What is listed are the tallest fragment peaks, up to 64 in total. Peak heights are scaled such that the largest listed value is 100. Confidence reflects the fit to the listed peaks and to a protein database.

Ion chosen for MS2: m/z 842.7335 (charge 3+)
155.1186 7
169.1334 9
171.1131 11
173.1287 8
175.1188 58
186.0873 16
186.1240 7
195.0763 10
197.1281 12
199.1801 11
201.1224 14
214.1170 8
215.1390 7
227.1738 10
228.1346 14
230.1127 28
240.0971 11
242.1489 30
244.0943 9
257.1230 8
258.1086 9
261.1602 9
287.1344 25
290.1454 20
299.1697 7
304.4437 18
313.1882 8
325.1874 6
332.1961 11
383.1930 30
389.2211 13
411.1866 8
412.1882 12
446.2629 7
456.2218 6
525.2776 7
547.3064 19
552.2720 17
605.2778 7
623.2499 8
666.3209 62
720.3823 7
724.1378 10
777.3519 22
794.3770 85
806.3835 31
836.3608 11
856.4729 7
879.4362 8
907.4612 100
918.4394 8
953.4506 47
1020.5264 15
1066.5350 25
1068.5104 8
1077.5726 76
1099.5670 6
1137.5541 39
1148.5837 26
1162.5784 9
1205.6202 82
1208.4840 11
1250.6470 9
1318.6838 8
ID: SC[Cysteinyl]TVLNVEGDALGAGLLQNYVDR
Estimated confidence: 85%
Modifications: cysteinylation on C2; Elemental formula: C105H172N30O38S2; Calculated monoisotopic mass: 2525.1890 Da; Precursor error: -4.1 ppm; Share of listed intensity explained: 60%; Backbone bonds with an ion: 13 of 22; Observed mass: 2525.179 Da; Order not shown by the fragments: S1-L5, N6-V7, E8-A11, G15-L16
Peak identities: int LG = 171.1131, int TV-CO = 173.1287, y1 = 175.1188, int GAG = 186.0873, int NV-CO = 186.1240, int LL-CO = 199.1801, int TV = 201.1224, int NV = 214.1170, int LL = 227.1738, int LN = 228.1346, int LQ = 242.1489, int GDA = 244.0943, y2 = 290.1454, int LGAG = 299.1697, int ALGA = 313.1882, y3 = 389.2211, y4 = 552.2720, b5 = 623.2499, y5 = 666.3209, y6-NH3 = 777.3519, y6 = 794.3770, b7 = 836.3608, y7 = 907.4612, y9 = 1077.5726, y10 = 1148.5837, y11 = 1205.6202, b11 = 1208.4840

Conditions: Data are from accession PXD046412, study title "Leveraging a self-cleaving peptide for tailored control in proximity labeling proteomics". The sample under study is from Homo sapiens. Sample conditions: material: cells; extract: streptavidin pull-down of biotinylated proteins. Protease: trypsin. What were the spectra measured on? Q Exactive HF. Fragment peaks have been charge-reduced to 1+ wherever their charge could be determined.